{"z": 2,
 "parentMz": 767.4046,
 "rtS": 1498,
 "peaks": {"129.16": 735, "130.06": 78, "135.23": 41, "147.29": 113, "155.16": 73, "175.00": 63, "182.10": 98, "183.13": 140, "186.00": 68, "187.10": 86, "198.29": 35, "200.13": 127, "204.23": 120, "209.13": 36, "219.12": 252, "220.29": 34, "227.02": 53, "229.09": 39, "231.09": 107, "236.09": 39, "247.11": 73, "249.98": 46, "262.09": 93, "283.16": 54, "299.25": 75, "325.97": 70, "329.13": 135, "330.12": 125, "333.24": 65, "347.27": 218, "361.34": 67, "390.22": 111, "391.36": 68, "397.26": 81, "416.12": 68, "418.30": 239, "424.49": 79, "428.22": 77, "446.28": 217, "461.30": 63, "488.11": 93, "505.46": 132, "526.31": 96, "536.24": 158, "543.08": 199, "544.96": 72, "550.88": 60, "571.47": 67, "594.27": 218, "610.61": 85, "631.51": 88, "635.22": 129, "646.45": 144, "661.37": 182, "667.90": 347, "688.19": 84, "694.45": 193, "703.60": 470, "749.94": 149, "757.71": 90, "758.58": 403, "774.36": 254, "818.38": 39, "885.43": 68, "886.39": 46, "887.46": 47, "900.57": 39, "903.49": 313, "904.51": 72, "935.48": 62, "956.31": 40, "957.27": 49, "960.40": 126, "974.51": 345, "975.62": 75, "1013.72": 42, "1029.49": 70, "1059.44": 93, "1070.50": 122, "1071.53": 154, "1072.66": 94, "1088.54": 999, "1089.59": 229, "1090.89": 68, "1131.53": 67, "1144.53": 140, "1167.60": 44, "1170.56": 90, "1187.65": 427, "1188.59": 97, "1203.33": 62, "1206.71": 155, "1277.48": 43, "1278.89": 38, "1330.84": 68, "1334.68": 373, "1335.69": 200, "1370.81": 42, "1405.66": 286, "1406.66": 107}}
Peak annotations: 129.16 [y1-H2O]; 182.10 [b2-H2O]; 183.13 [b2-NH3]; 187.10 [y2-NH3]; 200.13 [b2]; 204.23 [y2]; 329.13 [b3-H2O]; 333.24 [y3]; 347.27 [b3]; 390.22 [y4]; 418.30 [a4]; 428.22 [b4-H2O]; 446.28 [b4]; 544.96 [y10²⁺]; 594.27 [y11²⁺]; 631.51 [b6]; 661.37 [y6]; 667.90 [y12²⁺]; 694.45 [b13²⁺ or y13-H2O²⁺]; 703.60 [y13²⁺]; 758.58 [parent-H2O²⁺]; 774.36 [y7]; 885.43 [y8-H2O]; 903.49 [y8]; 904.51 [y8 13C]; 974.51 [y9]; 975.62 [y9 13C]; 1029.49 [b9]; 1070.50 [y10-H2O]; 1071.53 [y10-NH3]; 1072.66 [y10-NH3 13C]; 1088.54 [y10]; 1089.59 [y10 13C]; 1144.53 [b10]; 1170.56 [y11-NH3]; 1187.65 [y11]; 1188.59 [y11 13C]; 1330.84 [b12]; 1334.68 [y12]; 1335.69 [y12 13C]; 1370.81 [b13-NH3]; 1405.66 [y13]; 1406.66 [y13 13C]
Shortlist:
1. KAFVNAELRDGEGK	99%
Modifications: none
Formula: C66H108N20O22
Calculated mass: 1532.7947 Da
Intensity explained: 66%
Observed mass: 1532.795 Da

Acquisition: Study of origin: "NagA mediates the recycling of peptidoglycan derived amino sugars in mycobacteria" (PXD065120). Species of origin: Mycolicibacterium smegmatis. Experimental condition: material: whole cells; medium: Middlebrook 7H9; time: mid-exponential phase (OD600 0.8); genotype: nagA deletion mutant. Proteolysis was carried out with trypsin. Measured on Orbitrap Fusion. Expect fragment mass errors of up to 0.5 m/z.